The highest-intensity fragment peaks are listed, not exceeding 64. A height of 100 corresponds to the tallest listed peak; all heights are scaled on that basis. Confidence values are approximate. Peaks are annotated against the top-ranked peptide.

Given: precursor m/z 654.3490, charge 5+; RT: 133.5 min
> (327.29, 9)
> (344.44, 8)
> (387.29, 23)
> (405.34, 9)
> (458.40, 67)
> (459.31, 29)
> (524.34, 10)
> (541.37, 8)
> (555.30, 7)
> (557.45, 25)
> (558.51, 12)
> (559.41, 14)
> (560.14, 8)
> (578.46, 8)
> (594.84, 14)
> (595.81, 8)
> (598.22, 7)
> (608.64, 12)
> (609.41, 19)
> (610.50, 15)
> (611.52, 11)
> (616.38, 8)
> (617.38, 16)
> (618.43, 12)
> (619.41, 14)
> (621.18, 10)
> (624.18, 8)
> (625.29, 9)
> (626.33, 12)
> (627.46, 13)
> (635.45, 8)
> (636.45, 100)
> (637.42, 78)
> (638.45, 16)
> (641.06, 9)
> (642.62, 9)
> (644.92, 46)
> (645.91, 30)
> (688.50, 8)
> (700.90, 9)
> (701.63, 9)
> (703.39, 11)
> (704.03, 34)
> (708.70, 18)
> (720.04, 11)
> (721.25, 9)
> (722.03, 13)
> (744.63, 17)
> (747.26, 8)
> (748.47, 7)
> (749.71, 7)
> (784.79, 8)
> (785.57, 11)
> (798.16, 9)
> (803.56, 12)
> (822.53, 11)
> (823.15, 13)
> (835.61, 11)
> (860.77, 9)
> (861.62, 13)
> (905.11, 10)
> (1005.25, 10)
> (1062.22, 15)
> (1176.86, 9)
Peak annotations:
387.29	y3 +IVR
458.40	y4 +A
557.45	y5 +V
688.50	y6 +M
803.56	y7 +D
700.90	b14^2
744.63	b15^2 +S
1005.25	b20^2
1176.86	b23^2 +LDD
835.61	b17-18^2
558.51	y5 isotope
Candidates, best first:
1. VFAARDDEAAAVALSSLIHALDDLDMVAIVR	fairly high, 90%
Modified residues: none
Chemical formula: C143H235N39O46S
Monoisotopic mass: 3266.6969 Da
Mass error: +3.6 ppm
Intensity explained: 20%
Source protein: X-ray repair cross-complementing protein 5 (XRCC5, P13010)
Observed mass: 3266.709 Da
Residues whose order the peaks leave open: V1-L14, S16-A20, L21-D23, I29-R31

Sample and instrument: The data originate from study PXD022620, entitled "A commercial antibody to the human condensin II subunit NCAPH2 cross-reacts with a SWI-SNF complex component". The sample derives from Homo sapiens. Experimental condition: extract: on-bead tryptic digest of immunoprecipitate; method: Orbitrap Fusion Lumos, 50 cm C18 column. Protein digestion was performed with trypsin. Fragmentation was done with CID. Fragments were measured at unit resolution, so match them within 0.5 m/z.